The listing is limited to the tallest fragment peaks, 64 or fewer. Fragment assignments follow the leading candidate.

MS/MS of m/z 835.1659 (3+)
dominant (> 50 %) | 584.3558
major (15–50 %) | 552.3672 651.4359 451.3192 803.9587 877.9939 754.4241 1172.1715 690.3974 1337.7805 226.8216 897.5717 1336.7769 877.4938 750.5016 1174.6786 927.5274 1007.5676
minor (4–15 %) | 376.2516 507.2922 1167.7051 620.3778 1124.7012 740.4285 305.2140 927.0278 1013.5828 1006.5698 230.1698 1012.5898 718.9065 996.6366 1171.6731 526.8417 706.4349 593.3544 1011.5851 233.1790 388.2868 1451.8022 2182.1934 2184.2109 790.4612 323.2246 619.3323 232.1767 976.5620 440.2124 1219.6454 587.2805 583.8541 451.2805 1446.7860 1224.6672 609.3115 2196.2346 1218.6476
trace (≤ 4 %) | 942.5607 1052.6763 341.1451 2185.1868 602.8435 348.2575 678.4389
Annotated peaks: 451.3192 y1; 552.3672 y2; 651.4359 y3; 750.5016 y4; 897.5717 y5; 996.6366 y6; 1124.7012 y8; 1336.7769 y10; 1451.8022 y11; 942.5607 y12 2+; 376.2516 b1; 507.2922 b2; 620.3778 b3; 1052.6763 b4; 526.8417 b4 2+; 1167.7051 b5; 584.3558 b5 2+; 690.3974 b7 2+; 718.9065 b8 2+; 754.4241 b9 2+; 803.9587 b10 2+; 877.4938 b11 2+; 927.0278 b12 2+; 976.5620 b13 2+; 348.2575 a1; 341.1451 internal PDGA; 440.2124 internal PDGAV; 587.2805 internal PDGAVF; 305.2140 tag ion; 877.9939 b11 2+ 13C; 927.5274 b12 2+ 13C; 1337.7805 y10 13C
Match: [TMTpro]-AMIK[TMTpro]DPDGAVFVVTK[TMTpro], probability 0.99
Mods: a TMTpro tag on the N-terminus, a TMTpro tag on K4 and a TMTpro tag on K15
Elemental formula: C96[13C]21H194N20[15N]6O30S
Monoisotopic mass: 2502.4702 Da
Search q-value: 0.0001
Protein's organism: Bdellovibrio bacteriovorus
Precursor neutral mass: 2502.476 Da

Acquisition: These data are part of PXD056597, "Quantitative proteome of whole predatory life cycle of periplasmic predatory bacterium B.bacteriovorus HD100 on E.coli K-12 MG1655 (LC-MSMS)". Sample: Bdellovibrio bacteriovorus HD100. Sample details: strain: HD100 and K-12 MG1655; material: cell pellet; genotype: wild type; medium: Ca/HEPES buffer. Digestion was done with trypsin. Source instrument: Orbitrap Fusion Lumos.